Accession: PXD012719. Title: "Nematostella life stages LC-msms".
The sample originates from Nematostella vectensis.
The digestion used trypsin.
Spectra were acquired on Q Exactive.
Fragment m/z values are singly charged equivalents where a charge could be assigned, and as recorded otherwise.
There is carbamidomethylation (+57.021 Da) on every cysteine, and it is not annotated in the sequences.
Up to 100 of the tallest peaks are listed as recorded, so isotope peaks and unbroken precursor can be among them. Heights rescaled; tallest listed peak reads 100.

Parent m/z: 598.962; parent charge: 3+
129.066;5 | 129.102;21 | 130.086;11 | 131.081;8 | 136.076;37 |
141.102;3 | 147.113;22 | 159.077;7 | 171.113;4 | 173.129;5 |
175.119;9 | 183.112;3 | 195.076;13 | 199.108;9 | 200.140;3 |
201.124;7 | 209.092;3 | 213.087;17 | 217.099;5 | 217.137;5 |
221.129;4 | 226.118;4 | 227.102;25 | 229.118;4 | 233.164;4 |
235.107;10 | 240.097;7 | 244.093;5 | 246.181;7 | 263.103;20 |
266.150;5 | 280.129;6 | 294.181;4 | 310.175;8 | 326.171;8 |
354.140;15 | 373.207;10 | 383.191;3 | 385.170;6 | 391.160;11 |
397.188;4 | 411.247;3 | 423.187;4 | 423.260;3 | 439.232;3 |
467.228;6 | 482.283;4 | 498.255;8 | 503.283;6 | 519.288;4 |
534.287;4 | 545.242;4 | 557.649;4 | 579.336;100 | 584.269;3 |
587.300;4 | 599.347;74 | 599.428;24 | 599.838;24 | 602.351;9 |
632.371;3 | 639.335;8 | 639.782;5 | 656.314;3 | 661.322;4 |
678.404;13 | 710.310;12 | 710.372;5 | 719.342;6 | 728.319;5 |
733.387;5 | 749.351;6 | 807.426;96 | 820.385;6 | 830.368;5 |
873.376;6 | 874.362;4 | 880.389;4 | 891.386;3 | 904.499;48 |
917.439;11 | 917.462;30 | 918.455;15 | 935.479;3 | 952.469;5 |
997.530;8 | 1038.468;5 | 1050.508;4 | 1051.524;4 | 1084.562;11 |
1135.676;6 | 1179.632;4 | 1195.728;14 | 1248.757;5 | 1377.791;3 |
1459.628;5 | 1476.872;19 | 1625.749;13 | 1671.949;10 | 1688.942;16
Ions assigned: [(175.119, "y1"), (411.247, "y3"), (482.283, "y4"), (579.336, "y5"), (678.404, "y6"), (904.499, "y8"), (534.287, "y9(2+)"), (656.314, "y11(2+)"), (728.319, "b6"), (891.386, "b7"), (240.097, "b2-NH3"), (354.140, "b3-NH3"), (467.228, "b4-NH3"), (710.310, "b6-H2O"), (873.376, "b7-H2O"), (874.362, "b7-NH3"), (326.171, "PEV internal"), (136.076, "imm Y")]
Proposed peptides:
#1 QQNIEDYPEVPAHVR | 99%
Elemental formula: C78H119N23O26; Calculated monoisotopic mass: 1793.8697 Da; Explained intensity: 26%; Cleavages seen: 8 of 14; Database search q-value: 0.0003; From protein: C2 domain-containing protein (NEMVEDRAFT_v1g50268, A7SHC0); Position in protein: 627-641; Protein's organism: Nematostella vectensis; Precursor neutral mass: 1793.864 Da; Order not shown by the fragments: Q1-I4, E5-D6, P8-E9, H13-V14